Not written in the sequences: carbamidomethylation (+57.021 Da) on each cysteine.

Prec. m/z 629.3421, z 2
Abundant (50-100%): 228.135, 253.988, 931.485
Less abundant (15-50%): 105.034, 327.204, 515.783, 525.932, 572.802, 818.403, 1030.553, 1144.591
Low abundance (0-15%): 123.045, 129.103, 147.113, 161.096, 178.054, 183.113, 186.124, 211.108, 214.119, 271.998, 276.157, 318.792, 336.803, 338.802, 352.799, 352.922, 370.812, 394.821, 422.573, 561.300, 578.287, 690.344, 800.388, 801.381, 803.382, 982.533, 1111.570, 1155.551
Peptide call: INVIQEREEK
Est. probability: 0.99
Modified residues: none; Chemical formula: C53H92N16O19; Backbone bonds with an ion: 8 of 9; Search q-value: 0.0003; Protein match: 40S ribosomal protein S4 (Tc00.1047053509683.117, Q4D5P4); Protein positions: 244-253; Organism: Trypanosoma cruzi
Ion assignments: 129.103 y_1-H2O; 147.113 y_1; 186.124 NV-CO internal; 211.108 b_2-NH3; 214.119 NV internal; 228.135 b_2; 276.157 y_2; 327.204 b_3; 515.783 y_8²⁺; 561.300 y_4; 572.802 y_9²⁺; 690.344 y_5; 800.388 y_6-H2O; 801.381 y_6-NH3; 818.403 y_6; 931.485 y_7; 982.533 b_8; 1030.553 y_8; 1111.570 b_9; 1144.591 y_9

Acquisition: The study covers Leishmania tarentolae and Trypanosoma cruzi strain CL Brener. Proteins were subjected to digestion with trypsin. Mass spectrometer: Q Exactive.